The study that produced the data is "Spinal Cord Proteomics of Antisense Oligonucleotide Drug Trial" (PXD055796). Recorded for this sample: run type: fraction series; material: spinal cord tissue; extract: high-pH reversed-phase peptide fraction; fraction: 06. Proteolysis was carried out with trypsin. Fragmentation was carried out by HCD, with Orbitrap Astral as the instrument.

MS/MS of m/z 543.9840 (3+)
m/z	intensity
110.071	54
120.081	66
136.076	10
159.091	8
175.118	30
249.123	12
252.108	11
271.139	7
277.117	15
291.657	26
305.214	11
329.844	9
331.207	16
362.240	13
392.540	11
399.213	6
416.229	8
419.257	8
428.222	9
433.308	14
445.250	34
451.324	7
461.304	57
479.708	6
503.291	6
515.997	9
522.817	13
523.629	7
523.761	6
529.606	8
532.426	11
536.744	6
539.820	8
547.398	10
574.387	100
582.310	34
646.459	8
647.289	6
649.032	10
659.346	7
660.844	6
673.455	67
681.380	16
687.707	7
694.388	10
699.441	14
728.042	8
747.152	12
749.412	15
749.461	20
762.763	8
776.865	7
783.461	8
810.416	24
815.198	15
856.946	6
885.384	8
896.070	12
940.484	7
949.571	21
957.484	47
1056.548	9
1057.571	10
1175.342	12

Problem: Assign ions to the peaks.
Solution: y1+ +R 175.118; y3+ +GV 331.207; y4+ +N 445.250; y5+ +H 582.310; y5++ 291.657; y6+ +V 681.380; y7+ +E 810.416; y8+ +F 957.484; y9+ +V 1056.548; b1+ +[TMTpro]-G 362.240; b2+ +V 461.304; b3+ +L 574.387; b4+ +V 673.455; b6+ +FE 949.571; y4-NH3+ 428.222; a2+ 433.308; int(FE-CO) 249.123; int(HN) 252.108; int(NGV) 271.139; int(FE) 277.117; immonium H 110.071; immonium F 120.081; intact tag 305.214

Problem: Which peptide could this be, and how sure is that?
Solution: [TMTpro]-GVLVFEVHNGVR (0.99)

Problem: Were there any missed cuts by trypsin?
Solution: Count: 0.

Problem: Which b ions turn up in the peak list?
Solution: b1, b2, b3, b4 and b6.

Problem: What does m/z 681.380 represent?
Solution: At m/z 681.380: y6+, corresponding to the last 6 residues (VHNGVR), charge 1+.